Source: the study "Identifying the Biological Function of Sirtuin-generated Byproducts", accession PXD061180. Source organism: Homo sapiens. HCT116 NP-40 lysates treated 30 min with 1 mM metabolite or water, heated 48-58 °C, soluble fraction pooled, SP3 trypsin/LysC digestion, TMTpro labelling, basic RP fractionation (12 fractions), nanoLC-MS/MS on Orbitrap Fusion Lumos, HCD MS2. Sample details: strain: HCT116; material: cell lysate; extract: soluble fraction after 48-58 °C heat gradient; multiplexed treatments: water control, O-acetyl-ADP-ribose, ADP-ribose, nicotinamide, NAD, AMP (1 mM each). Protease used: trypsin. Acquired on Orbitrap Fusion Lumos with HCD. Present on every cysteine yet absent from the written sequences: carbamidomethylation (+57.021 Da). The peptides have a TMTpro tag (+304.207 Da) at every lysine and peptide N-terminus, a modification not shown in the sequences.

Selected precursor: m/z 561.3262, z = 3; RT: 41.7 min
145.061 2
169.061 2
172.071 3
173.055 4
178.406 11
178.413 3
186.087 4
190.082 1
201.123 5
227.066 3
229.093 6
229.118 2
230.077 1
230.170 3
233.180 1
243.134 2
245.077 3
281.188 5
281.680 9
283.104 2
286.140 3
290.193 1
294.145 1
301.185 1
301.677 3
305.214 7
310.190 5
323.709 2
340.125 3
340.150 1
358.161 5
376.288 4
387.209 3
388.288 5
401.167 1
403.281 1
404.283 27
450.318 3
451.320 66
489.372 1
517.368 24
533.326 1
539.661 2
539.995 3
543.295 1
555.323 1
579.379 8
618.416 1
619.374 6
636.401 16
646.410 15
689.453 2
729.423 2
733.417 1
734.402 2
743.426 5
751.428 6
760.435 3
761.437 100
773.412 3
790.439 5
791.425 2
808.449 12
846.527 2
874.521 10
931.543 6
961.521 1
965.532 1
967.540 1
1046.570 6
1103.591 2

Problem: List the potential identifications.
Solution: VLEDLGDGQK
ID confidence: secure, 99%
Not ruled out: n/a

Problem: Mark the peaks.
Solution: {"int(GD-28)": 145.061, "int(GD)": 173.055, "int(GQ)": 186.087, "int(DL-28)": 201.123, "int(ED-18)": 227.066, "int(DL)": 229.118, "int(GDG)": 230.077, "int(LE)": 243.134, "int(ED)": 245.077, "y2-17^2": 281.680, "int(DLG)": 286.140, "y2^2": 290.193, "whole tag": 305.214, "y3-17^2": 310.190, "int(LED-18)": 340.150, "int(LED)": 358.161, "a1": 376.288, "int(DLGD)": 401.167, "b1": 404.283, "y1": 451.320, "a2": 489.372, "b2": 517.368, "precursor-18^3": 555.323, "y2": 579.379, "a3": 618.416, "y3-17": 619.374, "y3": 636.401, "b3": 646.410, "y4-18": 733.417, "y4-17": 734.402, "b4-18": 743.426, "y4": 751.428, "b4": 761.437, "y5-18": 790.439, "y5-17": 791.425, "y5": 808.449, "a5": 846.527, "b5": 874.521, "b6": 931.543, "b7": 1046.570, "b8": 1103.591}